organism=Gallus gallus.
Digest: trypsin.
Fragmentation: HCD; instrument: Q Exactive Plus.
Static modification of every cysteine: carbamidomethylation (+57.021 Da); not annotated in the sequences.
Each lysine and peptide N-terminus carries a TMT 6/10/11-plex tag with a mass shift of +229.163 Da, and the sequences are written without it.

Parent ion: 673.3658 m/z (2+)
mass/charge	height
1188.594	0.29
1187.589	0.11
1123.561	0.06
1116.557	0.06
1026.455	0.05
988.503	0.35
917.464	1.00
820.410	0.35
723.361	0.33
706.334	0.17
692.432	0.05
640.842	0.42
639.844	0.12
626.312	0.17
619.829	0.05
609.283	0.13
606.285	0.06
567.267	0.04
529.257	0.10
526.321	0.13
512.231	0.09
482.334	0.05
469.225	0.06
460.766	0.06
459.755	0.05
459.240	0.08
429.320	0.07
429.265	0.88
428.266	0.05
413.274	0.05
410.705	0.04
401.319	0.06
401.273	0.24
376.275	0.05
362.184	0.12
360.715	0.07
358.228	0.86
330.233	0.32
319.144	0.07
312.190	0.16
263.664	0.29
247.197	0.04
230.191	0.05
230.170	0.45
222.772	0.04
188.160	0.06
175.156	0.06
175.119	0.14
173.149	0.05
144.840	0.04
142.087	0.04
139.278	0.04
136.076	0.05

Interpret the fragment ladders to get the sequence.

Charge 2+ and m/z 673.3658 put the neutral mass of the precursor at 1344.717 Da.

We read the y series from the C-terminus, starting from water plus a proton (19.018):
y1 175.119: +156.101 = R
y 529.257: +354.138 = an unassigned stretch
y 626.312: +97.055 = P
y 723.361: +97.049 = P
y 820.410: +97.049 = P
y 917.464: +97.054 = P
y 988.503: +71.039 = A
From the last y ion to the intact peptide (MH+): 357.22 = Q with the terminal +229.16

The b series is read from the N-terminus and starts from a proton (1.007):
b1 358.228: +357.221 = Q with the terminal +229.16
b2 429.265: +71.037 = A
b3 526.321: +97.056 = P

Result: QAPPPP<354.138>R, incomplete where a mass is shown.

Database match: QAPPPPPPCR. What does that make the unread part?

PPC(cam) weighs 354.136, for the gap of 354.138.
The whole peptide comes to 1344.718 Da, against 1344.717 measured.

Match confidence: almost certain
Peak identities:
y1 175.119
intact tag 230.170
a1 330.233
b1 358.228
y6²⁺ 362.184
a2 401.273
y7²⁺ 410.705
b2 429.265
y8²⁺ 459.240
y4-NH3 512.231
b3 526.321
y4 529.257
y5-NH3 609.283
y5 626.312
y6-NH3 706.334
y6 723.361
y7 820.410
y8 917.464
y9 988.503